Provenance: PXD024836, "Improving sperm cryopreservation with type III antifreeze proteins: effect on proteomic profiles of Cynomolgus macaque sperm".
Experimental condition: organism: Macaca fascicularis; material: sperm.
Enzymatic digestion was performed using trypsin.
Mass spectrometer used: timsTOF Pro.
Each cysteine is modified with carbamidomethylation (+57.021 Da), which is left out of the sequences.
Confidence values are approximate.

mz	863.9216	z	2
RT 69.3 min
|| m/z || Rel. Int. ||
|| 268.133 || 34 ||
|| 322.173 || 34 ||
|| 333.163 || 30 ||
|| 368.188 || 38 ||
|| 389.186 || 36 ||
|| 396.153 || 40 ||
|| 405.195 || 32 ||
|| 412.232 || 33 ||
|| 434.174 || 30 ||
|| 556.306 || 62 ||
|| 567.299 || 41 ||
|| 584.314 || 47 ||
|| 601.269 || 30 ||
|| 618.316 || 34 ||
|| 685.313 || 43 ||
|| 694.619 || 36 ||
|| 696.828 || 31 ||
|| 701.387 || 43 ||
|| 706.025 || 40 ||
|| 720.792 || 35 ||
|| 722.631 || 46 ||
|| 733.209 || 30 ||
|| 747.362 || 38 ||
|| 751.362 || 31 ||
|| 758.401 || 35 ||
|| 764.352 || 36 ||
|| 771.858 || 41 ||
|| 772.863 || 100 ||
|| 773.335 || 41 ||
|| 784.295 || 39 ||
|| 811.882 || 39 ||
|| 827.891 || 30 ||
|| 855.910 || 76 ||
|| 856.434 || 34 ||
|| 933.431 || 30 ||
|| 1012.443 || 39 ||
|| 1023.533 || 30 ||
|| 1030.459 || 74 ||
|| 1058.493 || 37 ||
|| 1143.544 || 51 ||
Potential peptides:
1. AIWNVIN(-nh3)WENVTER | low, 40%
Ions assigned: 1030.459 y8, 1143.544 y9, 584.314 b5, 567.299 b5-NH3, 771.858 y12++, 1012.443 y8-H2O, 747.362 y6, 618.316 y5, 933.431 y7